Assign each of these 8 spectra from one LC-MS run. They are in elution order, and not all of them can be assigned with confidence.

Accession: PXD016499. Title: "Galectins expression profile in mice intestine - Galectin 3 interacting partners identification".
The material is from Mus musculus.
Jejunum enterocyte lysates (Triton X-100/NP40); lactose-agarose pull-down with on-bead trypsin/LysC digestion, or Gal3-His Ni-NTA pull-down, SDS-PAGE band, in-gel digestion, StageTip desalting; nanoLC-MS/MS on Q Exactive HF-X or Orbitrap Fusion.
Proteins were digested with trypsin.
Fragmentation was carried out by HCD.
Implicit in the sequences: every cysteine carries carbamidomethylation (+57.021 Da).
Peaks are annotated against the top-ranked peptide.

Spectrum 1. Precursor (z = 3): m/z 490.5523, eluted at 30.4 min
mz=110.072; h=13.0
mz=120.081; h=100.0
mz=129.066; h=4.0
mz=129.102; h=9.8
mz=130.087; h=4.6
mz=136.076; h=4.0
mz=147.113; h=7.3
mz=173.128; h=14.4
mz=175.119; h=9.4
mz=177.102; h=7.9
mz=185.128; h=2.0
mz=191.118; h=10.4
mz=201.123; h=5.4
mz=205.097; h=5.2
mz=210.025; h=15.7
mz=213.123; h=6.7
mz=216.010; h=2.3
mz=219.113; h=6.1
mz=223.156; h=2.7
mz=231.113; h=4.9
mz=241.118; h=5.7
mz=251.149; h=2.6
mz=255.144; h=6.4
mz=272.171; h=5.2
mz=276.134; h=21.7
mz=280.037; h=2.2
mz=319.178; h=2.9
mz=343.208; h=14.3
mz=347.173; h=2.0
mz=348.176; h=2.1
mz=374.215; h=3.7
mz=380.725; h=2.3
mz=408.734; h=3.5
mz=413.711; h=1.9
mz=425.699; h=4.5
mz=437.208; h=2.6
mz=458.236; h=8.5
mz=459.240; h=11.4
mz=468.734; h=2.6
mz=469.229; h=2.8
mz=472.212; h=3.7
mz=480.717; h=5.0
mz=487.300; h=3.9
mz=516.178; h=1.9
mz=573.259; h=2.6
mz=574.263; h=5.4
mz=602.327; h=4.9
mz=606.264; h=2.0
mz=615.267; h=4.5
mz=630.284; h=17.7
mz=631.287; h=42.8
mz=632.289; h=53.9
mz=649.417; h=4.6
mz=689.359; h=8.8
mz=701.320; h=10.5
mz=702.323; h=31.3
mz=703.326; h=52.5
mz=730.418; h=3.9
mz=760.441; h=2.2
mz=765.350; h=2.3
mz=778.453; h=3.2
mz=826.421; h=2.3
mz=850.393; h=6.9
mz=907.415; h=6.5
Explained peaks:
175.12  y1
374.22  y3
487.30  y4
602.33  y5
689.36  y6
826.42  y7
413.71  y7++
615.27  y10++
241.12  b2
516.18  b4
468.73  y8-H2O++
469.23  y8-NH3++
606.26  y10-H2O++
213.12  a2
110.07  imm H
Interpretation: (+26)-VDCDQHSDIAQR (unlikely)
Measured neutral mass: 1468.635 Da

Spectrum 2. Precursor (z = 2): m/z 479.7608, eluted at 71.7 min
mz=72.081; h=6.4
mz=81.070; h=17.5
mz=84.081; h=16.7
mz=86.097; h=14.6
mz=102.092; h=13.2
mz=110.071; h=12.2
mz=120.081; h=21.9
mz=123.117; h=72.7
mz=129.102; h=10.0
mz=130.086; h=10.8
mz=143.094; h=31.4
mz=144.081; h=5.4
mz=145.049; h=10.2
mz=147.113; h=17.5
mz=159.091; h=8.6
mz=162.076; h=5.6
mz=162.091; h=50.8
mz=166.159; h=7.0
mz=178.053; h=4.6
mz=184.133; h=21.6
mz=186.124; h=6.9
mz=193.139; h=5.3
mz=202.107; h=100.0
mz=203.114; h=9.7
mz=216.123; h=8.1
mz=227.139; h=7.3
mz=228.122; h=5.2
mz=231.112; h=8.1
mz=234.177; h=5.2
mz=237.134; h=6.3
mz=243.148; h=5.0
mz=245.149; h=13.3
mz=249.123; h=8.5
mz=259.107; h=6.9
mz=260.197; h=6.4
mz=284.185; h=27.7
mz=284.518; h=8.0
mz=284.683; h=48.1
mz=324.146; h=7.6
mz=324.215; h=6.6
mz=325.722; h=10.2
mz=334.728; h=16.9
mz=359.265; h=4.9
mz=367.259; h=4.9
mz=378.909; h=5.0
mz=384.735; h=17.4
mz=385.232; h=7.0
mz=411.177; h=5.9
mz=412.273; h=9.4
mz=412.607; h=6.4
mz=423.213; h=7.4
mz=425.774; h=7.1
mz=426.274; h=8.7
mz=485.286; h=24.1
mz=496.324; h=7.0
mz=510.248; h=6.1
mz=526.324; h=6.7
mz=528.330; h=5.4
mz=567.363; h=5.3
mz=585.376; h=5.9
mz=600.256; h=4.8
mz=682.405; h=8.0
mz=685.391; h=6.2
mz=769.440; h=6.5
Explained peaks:
147.11  y1
260.20  y2
359.27  y3
496.32  y4
682.41  y5
769.44  y6
600.26  b4
129.10  y1-H2O
130.09  y1-NH3
259.11  b2-H2O
162.09  a1
249.12  a2
411.18  SWH internal
423.21  WHV internal
510.25  SWHV internal
72.08  imm V
84.08  imm K-NH3
86.10  imm L/I
110.07  imm H
120.08  imm F
159.09  imm W
Interpretation: (ac)-FSWHVIK (likely)
Measured neutral mass: 957.507 Da

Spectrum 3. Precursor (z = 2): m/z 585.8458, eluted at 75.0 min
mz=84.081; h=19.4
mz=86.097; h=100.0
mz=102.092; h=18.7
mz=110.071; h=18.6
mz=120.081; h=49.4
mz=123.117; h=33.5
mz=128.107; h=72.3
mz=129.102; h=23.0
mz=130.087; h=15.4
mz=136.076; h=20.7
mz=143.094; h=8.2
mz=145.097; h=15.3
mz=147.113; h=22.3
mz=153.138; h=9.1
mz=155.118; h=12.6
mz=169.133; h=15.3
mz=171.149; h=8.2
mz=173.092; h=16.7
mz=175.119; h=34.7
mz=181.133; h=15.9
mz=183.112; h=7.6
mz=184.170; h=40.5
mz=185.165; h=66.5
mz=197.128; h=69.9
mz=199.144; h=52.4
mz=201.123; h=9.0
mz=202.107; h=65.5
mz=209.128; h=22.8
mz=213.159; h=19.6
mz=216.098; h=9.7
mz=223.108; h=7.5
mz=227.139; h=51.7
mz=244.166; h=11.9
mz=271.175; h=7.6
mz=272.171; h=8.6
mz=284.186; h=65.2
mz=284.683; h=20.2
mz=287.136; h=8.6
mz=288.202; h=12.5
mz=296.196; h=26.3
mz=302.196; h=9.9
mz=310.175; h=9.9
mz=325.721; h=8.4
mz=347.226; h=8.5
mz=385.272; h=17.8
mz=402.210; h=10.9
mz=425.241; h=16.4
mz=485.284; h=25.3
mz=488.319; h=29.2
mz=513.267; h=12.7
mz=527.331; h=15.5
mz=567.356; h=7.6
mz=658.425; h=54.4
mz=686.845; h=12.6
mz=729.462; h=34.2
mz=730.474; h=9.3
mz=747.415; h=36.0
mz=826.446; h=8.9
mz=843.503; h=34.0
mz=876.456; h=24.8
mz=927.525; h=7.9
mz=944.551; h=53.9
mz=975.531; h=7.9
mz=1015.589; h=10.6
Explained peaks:
175.12  y1
288.20  y2
488.32  y4
658.43  y6
729.46  y7
843.50  y8
944.55  y9
1015.59  y10
227.14  b2
513.27  b5
271.18  y2-NH3
927.53  y9-NH3
209.13  b2-H2O
310.18  b3-H2O
128.11  a1
199.14  a2
287.14  ATN internal
86.10  imm L/I
Interpretation: (ac)-LATNAAVTVLR (likely)
Measured neutral mass: 1169.677 Da

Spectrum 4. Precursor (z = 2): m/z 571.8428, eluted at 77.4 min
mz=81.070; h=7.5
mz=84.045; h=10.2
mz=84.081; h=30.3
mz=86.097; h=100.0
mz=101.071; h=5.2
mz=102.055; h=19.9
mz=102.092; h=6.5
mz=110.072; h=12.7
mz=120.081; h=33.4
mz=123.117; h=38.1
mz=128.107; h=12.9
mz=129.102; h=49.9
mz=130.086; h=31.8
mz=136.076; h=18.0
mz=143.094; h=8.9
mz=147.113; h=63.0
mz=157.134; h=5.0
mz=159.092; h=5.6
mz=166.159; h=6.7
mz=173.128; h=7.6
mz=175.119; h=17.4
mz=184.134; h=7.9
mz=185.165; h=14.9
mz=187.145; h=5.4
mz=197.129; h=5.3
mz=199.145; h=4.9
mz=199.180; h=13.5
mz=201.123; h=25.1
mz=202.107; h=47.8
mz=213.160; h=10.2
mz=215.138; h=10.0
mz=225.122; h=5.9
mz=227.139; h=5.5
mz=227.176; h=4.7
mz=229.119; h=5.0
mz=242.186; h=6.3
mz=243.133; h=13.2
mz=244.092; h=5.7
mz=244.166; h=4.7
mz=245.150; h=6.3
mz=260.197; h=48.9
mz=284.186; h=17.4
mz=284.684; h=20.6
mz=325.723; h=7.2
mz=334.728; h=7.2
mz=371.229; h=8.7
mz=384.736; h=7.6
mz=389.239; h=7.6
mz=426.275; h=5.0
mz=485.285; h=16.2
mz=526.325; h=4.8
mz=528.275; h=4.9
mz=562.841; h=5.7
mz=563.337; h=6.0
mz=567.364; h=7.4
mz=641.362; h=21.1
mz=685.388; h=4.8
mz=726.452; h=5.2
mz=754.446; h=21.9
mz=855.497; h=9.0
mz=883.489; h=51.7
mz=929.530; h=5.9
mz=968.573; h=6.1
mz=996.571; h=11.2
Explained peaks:
147.11  y1
260.20  y2
389.24  y3
528.28  b4
641.36  b5
754.45  b6
883.49  b7
996.57  b8
129.10  y1-H2O
130.09  y1-NH3
242.19  y2-H2O
371.23  y3-H2O
102.06  a1
726.45  a6
855.50  a7
968.57  a8
562.84  precursor-H2O++
199.18  LL-CO internal
215.14  LE-CO internal
225.12  LE-H2O internal
227.18  LL internal
243.13  LE internal
84.05  imm E-H2O
84.08  imm K-NH3
86.10  imm L/I
563.34  precursor-H2O++ 13C
Interpretation: (ac)-SRLELLELK (possible)
Measured neutral mass: 1141.671 Da

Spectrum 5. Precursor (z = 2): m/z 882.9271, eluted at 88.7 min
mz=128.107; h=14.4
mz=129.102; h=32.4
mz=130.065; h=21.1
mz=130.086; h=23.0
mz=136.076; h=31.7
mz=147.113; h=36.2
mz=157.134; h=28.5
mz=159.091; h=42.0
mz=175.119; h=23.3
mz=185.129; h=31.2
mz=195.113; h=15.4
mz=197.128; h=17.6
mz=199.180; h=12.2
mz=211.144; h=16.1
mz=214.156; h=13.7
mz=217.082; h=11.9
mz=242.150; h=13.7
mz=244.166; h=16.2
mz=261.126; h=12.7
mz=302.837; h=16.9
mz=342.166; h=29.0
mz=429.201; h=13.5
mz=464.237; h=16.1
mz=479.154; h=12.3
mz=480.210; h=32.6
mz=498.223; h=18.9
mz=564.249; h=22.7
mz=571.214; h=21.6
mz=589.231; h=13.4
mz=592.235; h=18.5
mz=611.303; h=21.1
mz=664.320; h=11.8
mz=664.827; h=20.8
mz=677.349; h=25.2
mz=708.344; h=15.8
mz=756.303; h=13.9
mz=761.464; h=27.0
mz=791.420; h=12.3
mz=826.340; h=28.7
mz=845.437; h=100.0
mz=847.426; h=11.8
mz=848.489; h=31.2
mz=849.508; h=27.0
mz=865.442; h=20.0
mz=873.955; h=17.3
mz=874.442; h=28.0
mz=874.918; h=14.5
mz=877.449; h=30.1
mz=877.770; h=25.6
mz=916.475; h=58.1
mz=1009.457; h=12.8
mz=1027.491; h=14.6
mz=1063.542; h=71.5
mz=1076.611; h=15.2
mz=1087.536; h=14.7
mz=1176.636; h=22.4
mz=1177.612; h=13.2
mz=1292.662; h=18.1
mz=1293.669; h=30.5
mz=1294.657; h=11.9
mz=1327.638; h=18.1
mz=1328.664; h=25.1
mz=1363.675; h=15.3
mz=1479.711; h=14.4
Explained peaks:
147.11  y1
464.24  y4
677.35  y6
845.44  y8
916.48  y9
1063.54  y10
1176.64  y11
342.17  b3
429.20  b4
589.23  b5
129.10  y1-H2O
130.09  y1-NH3
195.11  b2-H2O
571.21  b5-H2O
128.11  a1
185.13  a2
Interpretation: (ac)-LGESCIFAPANVTSEK (probable)
PTMs: acetylation on the N-terminus | Precursor error: -0.2 ppm | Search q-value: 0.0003 | Measured neutral mass: 1763.840 Da

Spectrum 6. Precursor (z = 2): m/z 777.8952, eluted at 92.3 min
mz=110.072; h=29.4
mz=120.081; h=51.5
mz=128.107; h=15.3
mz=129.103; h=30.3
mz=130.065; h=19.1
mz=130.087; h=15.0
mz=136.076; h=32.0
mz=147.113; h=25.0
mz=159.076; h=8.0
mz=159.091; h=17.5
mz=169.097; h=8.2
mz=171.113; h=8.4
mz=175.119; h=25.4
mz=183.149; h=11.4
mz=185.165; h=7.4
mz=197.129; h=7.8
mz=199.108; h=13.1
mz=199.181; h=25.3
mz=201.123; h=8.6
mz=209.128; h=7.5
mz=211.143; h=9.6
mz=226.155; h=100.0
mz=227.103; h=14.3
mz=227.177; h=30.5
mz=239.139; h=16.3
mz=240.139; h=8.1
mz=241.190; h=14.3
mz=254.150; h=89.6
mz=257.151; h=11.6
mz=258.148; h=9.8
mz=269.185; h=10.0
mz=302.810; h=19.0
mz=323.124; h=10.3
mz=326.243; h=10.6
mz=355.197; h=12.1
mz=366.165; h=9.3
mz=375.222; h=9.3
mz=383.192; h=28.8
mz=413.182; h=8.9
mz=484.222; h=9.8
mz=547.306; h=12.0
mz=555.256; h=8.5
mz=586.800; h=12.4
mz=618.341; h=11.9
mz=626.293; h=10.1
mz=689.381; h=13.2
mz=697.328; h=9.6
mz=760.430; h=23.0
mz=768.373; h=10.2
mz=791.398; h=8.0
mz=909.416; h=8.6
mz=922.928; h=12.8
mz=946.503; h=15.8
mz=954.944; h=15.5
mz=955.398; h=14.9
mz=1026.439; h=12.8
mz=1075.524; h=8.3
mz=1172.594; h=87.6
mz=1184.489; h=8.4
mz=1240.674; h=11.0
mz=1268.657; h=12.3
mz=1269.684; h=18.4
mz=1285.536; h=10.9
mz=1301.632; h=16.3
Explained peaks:
147.11  y1
375.22  y3
547.31  y5
618.34  y6
689.38  y7
946.50  y9
1172.59  y11
586.80  y11++
1301.63  y12
254.15  b2
383.19  b3
129.10  y1-H2O
130.09  y1-NH3
366.17  b3-NH3
226.16  a2
355.20  a3
199.11  EP-CO internal
227.10  EP internal
413.18  PEW internal
555.26  PEWAA internal
626.29  PEWAAA internal
159.09  imm W
Interpretation: (+26)-NLEPEWAAAATEVK (likely)
Measured neutral mass: 1553.776 Da

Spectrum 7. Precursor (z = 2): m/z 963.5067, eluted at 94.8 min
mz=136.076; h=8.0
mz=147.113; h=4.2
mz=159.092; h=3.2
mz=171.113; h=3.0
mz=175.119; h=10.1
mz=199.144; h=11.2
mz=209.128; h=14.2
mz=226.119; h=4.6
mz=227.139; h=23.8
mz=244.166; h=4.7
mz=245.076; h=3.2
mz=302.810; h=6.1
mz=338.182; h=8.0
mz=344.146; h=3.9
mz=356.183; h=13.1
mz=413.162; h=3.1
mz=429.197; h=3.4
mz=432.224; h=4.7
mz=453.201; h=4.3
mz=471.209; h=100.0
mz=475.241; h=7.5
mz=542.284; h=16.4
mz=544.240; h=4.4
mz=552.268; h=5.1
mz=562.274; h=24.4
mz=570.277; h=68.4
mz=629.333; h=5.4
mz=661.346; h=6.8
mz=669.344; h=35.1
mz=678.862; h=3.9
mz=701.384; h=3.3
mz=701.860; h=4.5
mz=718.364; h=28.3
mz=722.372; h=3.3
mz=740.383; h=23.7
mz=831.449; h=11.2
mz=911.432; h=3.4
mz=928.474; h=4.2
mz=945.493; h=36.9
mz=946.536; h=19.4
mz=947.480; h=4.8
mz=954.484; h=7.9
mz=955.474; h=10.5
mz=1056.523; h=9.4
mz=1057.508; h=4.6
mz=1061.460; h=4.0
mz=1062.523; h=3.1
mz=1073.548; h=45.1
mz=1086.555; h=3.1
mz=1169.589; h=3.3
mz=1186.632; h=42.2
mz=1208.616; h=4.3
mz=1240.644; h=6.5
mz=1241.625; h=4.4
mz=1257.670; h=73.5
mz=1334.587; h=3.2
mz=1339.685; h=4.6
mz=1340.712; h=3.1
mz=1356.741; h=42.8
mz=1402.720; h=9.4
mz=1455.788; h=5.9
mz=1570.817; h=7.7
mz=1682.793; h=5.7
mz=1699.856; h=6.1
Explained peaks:
175.12  y1
338.18  y2
475.24  y3
562.27  y4
661.35  y5
718.36  y6
831.45  y7
945.49  y8
1073.55  y9
1186.63  y10
1257.67  y11
629.33  y11++
1356.74  y12
1570.82  y14
227.14  b2
356.18  b3
471.21  b4
570.28  b5
669.34  b6
740.38  b7
928.47  y8-NH3
1056.52  y9-NH3
1240.64  y11-NH3
209.13  b2-H2O
453.20  b4-H2O
552.27  b5-H2O
722.37  b7-H2O
199.14  a2
542.28  a5
171.11  VA internal
245.08  ED internal
344.15  EDV internal
136.08  imm Y
Interpretation: (ac)-IAEDVVALQNLGVSHYR (probable)
PTMs: acetylation on the N-terminus | Precursor error: -0.9 ppm | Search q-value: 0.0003 | Measured neutral mass: 1924.999 Da

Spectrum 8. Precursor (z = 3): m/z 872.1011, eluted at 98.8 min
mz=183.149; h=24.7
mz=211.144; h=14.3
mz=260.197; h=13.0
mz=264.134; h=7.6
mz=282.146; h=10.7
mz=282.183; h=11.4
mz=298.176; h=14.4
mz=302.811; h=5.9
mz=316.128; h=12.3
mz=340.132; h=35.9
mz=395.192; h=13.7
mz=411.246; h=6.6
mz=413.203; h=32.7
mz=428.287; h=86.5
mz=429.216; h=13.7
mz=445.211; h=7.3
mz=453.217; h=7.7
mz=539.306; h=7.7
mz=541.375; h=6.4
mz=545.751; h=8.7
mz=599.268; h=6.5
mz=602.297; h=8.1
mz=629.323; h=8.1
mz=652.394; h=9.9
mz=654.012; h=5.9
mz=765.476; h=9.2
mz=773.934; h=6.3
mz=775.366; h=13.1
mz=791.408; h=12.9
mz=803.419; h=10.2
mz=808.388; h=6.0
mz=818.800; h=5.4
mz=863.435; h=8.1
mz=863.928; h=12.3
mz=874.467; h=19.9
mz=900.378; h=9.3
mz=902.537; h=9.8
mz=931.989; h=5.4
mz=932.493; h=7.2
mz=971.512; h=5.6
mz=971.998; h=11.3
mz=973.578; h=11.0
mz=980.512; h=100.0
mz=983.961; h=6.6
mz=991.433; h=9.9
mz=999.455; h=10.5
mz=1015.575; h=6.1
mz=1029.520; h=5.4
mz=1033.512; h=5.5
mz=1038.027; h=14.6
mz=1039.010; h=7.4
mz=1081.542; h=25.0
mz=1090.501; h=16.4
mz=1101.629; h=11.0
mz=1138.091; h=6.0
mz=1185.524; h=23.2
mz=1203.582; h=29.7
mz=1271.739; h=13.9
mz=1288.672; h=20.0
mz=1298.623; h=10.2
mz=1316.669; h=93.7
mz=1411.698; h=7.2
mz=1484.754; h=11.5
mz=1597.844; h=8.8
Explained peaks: none made
Interpretation: unidentified
Measured neutral mass: 2613.281 Da